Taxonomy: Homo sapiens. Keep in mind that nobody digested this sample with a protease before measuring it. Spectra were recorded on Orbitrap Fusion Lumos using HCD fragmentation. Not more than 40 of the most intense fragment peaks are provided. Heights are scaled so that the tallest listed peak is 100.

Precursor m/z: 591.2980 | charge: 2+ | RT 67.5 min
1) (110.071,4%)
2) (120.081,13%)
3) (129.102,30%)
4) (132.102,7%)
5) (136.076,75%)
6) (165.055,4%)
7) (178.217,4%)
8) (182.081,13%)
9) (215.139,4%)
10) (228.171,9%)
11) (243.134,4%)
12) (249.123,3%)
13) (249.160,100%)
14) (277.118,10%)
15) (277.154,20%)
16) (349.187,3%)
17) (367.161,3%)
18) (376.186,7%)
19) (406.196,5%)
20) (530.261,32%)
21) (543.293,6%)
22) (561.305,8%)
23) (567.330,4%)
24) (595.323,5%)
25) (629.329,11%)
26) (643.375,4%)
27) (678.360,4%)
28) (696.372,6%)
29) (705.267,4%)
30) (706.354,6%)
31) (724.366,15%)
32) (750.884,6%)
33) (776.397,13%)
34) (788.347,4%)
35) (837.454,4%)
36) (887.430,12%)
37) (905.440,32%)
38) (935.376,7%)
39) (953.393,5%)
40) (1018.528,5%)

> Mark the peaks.
120.081: Imm-F | 136.076: Imm-Y | 182.081: y1 | 215.139: int(IE-CO) | 228.171: int(VK) | 243.134: int(IE) | 249.123: int(EF-CO) | 249.160: a2 | 277.118: int(EF) | 277.154: b2 | 349.187: int(KGY) | 376.186: int(EFV) | 406.196: b3 | 530.261: y4 | 629.329: y5 | 776.397: y6 | 837.454: b7 | 887.430: y7-H2O | 905.440: y7 | 1018.528: y8

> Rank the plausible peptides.
YIEFVKGYY
Probability: 0.99

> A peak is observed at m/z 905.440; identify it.
m/z 905.440 corresponds to y7, i.e. the last 7 residues (EFVKGYY), charge 1+.

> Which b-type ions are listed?
b2, b3 and b7.

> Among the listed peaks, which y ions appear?
y1, y4, y5, y6, y7 and y8.